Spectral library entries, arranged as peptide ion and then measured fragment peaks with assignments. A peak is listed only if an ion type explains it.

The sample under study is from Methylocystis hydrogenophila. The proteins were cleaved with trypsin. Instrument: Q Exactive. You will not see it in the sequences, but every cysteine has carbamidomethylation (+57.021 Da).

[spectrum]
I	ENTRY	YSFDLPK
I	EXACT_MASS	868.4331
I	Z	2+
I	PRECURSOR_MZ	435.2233
m/z;int;Ion
70.066;4;imm(P)
84.082;2;imm(K-NH3)
86.097;11;imm(L/I)
120.081;7;imm(F)
129.102;4;y1-H2O
130.086;1;y1-NH3
136.076;100;imm(Y)
147.113;4;y1
223.108;21;a2
226.155;5;y2-H2O
244.166;37;y2
251.102;6;b2
263.102;1;internal FD
350.135;8;internal SFD
357.250;6;y3
472.276;5;y4
619.346;11;y5
706.376;16;y6
Est. probability: 0.99

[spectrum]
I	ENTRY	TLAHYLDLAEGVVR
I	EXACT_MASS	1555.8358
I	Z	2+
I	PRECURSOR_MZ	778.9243
m/z;int;Ion
110.072;42;imm(H)
136.076;4;imm(Y)
158.093;3;y1-NH3
175.119;20;y1
181.108;13;internal AH-CO
187.072;2;internal EG
187.144;24;a2
209.103;26;internal AH
215.139;20;b2
257.161;3;y2-NH3
268.166;2;b3-H2O
273.135;9;internal HY-CO
274.187;6;y2
286.177;4;b3
301.130;14;internal HY
322.188;3;internal LAH
372.166;12;internal AHY
395.240;24;a4
405.224;2;b4-H2O
423.235;39;b4
430.277;16;y4
485.250;4;internal LAHY
529.238;4;internal HYLD
558.305;16;a5
559.319;10;y5
568.291;2;b5-H2O
586.298;23;b5
627.337;4;y11-H2O^2
630.357;16;y6
636.340;70;y11^2
671.859;31;y12^2
699.381;9;b6
728.402;5;y13^2
743.442;31;y7
769.919;6;parent-H2O^2
814.408;9;b7
858.468;38;y8
927.489;4;b8
971.552;82;y9
998.526;3;b9
1127.562;3;b10
1134.615;100;y10
1184.589;3;b11
1271.675;17;y11
1283.666;2;b12
1342.709;13;y12
Est. probability: 0.99

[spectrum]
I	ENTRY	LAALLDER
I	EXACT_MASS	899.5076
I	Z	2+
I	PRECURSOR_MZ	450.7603
m/z;int;Ion
86.097;100;imm(L/I)
115.087;2;internal AA-CO
143.082;2;internal AA
157.134;57;a2
158.093;2;y1-NH3
175.119;17;y1
185.128;54;b2
256.165;21;b3
298.214;2;internal ALL
304.162;38;y2
323.184;2;y5^2
341.255;3;a4
369.252;1;b4
419.188;8;y3
515.247;1;y4-NH3
532.273;21;y4
645.356;16;y5
716.393;47;y6
787.431;21;y7
Est. probability: 0.99

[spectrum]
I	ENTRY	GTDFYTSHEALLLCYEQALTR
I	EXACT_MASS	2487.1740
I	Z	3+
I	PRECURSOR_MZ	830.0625
m/z;int;Ion
175.119;18;y1
199.181;7;internal LL-CO
227.176;5;internal LL
256.092;6;b3-H2O
274.122;5;internal LC
276.166;14;y2
296.105;9;internal CY-CO
324.102;5;internal CY
389.249;11;y3
453.143;5;internal CYE
460.289;19;y4
520.745;7;y8^2
555.229;5;b10^2
571.319;5;y5-NH3
588.347;30;y5
602.768;7;b11-H2O^2
611.772;7;b11^2
668.321;5;b12^2
699.373;5;y6-H2O
717.389;45;y6
880.453;68;y7
1038.412;9;b9
1040.482;100;y8
1109.451;31;b10
1153.567;41;y9
1194.541;5;a11
1222.536;54;b11
1266.653;13;y10
1335.623;37;b12
1448.702;11;b13
Est. probability: 0.99

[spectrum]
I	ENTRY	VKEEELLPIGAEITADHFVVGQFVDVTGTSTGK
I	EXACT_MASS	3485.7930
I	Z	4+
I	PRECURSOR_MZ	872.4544
m/z;int;Ion
247.144;4;internal FV
285.156;6;internal VGQ
305.183;8;y3
333.155;5;internal GQF
339.203;3;b3-H2O
357.215;3;b3
362.171;9;internal FVD
392.214;10;y4
468.246;6;b4-H2O
469.765;3;b8^2
486.260;3;b4
493.261;6;y5
501.220;3;internal EEEL
532.273;3;y6-H2O
550.283;40;y6
581.331;4;b11-H2O^2
590.338;3;b11^2
611.309;3;y12-H2O^2
615.302;7;b5
633.319;4;y7-H2O
651.331;63;y7
654.852;4;b12^2
710.368;3;b6-H2O
728.382;15;b6
750.399;28;y8
813.471;4;a7
823.455;5;b7-H2O
824.448;3;b7-NH3
841.466;60;b7
847.416;7;y9-H2O
848.398;5;y9-NH3
865.425;100;y9
923.483;6;b17^2
946.479;3;y10-H2O
964.494;41;y10
997.018;15;b18^2
1032.528;6;b29^3
1033.515;7;y20^2
1046.553;33;b19^2
1051.605;7;b9
1090.056;3;y21^2
1096.086;22;b20^2
1108.631;4;b10
1111.563;19;y11
1124.595;11;b21^2
1145.567;3;y22-H2O^2
1179.657;5;b11
1188.628;35;b22^2
1218.607;5;y24^2
1239.628;3;y12
1262.169;12;b23^2
1296.643;6;y13
1308.707;8;b12
1323.677;3;y26^2
1369.214;6;b25^2
1395.714;4;y14
Est. probability: 0.99

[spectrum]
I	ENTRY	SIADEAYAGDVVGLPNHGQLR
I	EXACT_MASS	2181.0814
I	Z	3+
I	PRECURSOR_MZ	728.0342
m/z;int;Ion
159.077;3;internal AD-CO
171.113;2;internal GL
173.129;100;a2
175.119;6;y1
185.129;2;internal IA
187.072;11;internal AD
199.144;2;internal VV
201.087;4;internal EA
201.123;40;b2
207.113;5;internal AY-CO
211.144;2;internal LP
235.108;5;internal AY
244.093;4;internal AGD
245.076;7;internal DE
254.150;2;b3-H2O
256.166;3;internal VVG
272.125;4;internal GDV
272.161;6;b3
288.202;3;y2
298.104;2;internal ADE-H2O
316.114;20;internal ADE
343.161;6;internal AGDV
369.179;3;b4-H2O
371.192;2;internal GDVV
407.156;6;internal YAGD
411.224;10;y7^2
467.766;2;y8^2
473.284;9;y4
479.181;3;internal DEAY
496.274;4;y9^2
498.220;6;b5-H2O
516.231;4;b5
545.810;7;y10^2
569.257;4;b6-H2O
587.268;2;b6
595.345;4;y11^2
610.345;4;y5
652.857;2;y12^2
681.367;14;y13^2
708.375;2;y14-NH3^2
716.886;20;y14^2
724.391;3;y6
798.420;22;y15^2
804.416;4;y7-NH3
821.439;85;y7
833.937;13;y16^2
889.453;3;y17-H2O^2
898.461;8;y17^2
934.526;8;y8
955.973;9;y18^2
974.513;3;y9-NH3
982.485;2;y19-H2O^2
982.978;3;y19-NH3^2
991.538;61;y9
1090.613;28;y10
1189.682;8;y11
1304.700;4;y12
1361.728;15;y13
1432.768;10;y14
1595.836;2;y15
Est. probability: 0.99